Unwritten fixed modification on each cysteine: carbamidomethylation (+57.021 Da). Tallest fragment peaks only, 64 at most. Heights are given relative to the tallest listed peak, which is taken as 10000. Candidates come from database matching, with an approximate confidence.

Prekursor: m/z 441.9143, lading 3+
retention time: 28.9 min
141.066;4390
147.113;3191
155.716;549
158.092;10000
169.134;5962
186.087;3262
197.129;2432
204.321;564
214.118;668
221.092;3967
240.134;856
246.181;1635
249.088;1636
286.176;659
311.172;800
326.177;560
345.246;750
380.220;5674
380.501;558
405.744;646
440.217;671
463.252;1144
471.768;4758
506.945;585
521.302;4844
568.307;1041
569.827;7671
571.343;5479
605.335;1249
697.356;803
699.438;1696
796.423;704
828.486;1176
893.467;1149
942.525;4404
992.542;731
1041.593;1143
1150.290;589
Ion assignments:
mz,ion
147.113,y1+
158.092,a2+
169.134,PV-CO internal
186.087,b2+
197.129,PV internal
214.118,VN internal
246.181,y2+
286.176,y5++
311.172,PVN internal
345.246,y3+
380.220,y10+++
405.744,y7-H2O++
440.217,PVNE internal
463.252,y8-NH3++
471.768,y8++
521.302,y9++
568.307,PVNEK internal
569.827,y10++
571.343,y5+
699.438,y6+
828.486,y7+
942.525,y8+
1041.593,y9+
Candidate: NAPVNEKPEVVK
Estimated probability: 0.99
Mods: none
Molecular formula: C58H98N16O19
Theoretical neutral mass: 1322.7194 Da
Precursor mass error: +1.2 ppm
Explained intensity: 79%
Bonds covered: 9 of 11
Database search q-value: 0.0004
Order not fixed by the main ion series: N1-A2, P8-E9

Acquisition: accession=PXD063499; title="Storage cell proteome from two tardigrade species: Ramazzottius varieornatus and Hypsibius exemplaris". Organisms in this study: Ramazzottius varieornatus and Hypsibius exemplaris. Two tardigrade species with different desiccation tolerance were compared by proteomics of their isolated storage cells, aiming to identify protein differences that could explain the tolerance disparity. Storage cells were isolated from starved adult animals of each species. Storage cells from 100 starved adults per replicate isolated in HBSS, filtered (35 µm), processed with iST kit (lysis, trypsin digestion); nanoLC C18 120 min gradient, Orbitrap Exploris 480 with FAIMS (CV -45/-60), DDA HCD. The sample: material: storage cells; treatment: starved 48 h. The peptides result from digestion with trypsin. Run on Orbitrap Exploris 480, fragmented with HCD.